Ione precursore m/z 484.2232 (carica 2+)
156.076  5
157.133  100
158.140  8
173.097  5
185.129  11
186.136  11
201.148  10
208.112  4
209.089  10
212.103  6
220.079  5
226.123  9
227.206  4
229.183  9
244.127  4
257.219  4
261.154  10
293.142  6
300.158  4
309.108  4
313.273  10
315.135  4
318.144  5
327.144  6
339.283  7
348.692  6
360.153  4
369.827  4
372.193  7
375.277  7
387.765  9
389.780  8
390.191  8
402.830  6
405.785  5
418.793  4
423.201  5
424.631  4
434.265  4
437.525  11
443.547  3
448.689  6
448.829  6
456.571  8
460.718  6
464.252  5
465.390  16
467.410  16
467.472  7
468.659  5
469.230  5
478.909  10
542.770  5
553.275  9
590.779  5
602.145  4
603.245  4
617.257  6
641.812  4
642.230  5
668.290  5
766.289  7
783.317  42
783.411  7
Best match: ALDDYENK
Confidence in the match: moderate
Precursor neutral mass: 966.432 Da
Ions assigned: 261.154 is y2 +NK; 390.191 is y3 +E; 668.290 is y5 +DY; 783.317 is y6 +D; 185.129 is b2 +AL; 300.158 is b3 +D; 244.127 is y2-NH3; 372.193 is y3-H2O; 766.289 is y6-NH3; 157.133 is a2

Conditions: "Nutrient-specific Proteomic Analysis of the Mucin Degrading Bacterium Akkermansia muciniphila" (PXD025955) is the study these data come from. The sample material stems from Akkermansia muciniphila ATCC BAA-835. Conditions of this sample: strain: ATCC BAA-835; material: whole cells. Protease: trypsin.